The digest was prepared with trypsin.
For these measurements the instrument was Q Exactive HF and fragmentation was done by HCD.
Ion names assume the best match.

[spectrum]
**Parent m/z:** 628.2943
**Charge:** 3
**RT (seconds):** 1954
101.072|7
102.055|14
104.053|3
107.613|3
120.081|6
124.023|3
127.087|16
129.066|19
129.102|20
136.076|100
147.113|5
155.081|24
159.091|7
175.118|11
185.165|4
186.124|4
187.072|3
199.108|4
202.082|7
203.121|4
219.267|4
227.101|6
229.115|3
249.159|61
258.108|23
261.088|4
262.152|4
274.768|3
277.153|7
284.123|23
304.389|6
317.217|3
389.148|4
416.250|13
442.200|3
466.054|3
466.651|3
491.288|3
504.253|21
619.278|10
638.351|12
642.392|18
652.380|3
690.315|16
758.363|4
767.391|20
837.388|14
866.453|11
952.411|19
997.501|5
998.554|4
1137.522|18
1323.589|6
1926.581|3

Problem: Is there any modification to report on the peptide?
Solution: No modifications to list.

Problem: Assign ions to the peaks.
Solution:
m/z 175.118: y1 +R
m/z 262.152: y2 +S
m/z 504.253: y4 +NQ
m/z 619.278: y5 +D
m/z 690.315: y6 +A
m/z 837.388: y7 +F
m/z 952.411: y8 +D
m/z 1137.522: y10 +GK
m/z 1323.589: y11 +W
m/z 277.153: b2 +LY
m/z 249.159: a2
m/z 127.087: int. GP-CO
m/z 155.081: int. GP
m/z 186.124: int. GK
m/z 187.072: int. AD
m/z 199.108: int. PE-CO
m/z 227.101: int. PE
m/z 284.123: int. GPE
m/z 101.072: imm Q
m/z 102.055: imm E
m/z 120.081: imm F
m/z 136.076: imm Y
m/z 159.091: imm W

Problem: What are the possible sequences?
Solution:
  LYGPEWGKDFADNQSR | firm

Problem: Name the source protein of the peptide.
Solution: Granule-bound starch synthase 1, chloroplastic/amyloplastic (PCOR1329_LOCUS4102, A0ABN9PNY6, Prorocentrum cordatum), residues 408 to 423; number of other genes with the same peptide: 2.

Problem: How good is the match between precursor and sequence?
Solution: The mass error is -1.9 ppm, as the calculated m/z is 628.2955.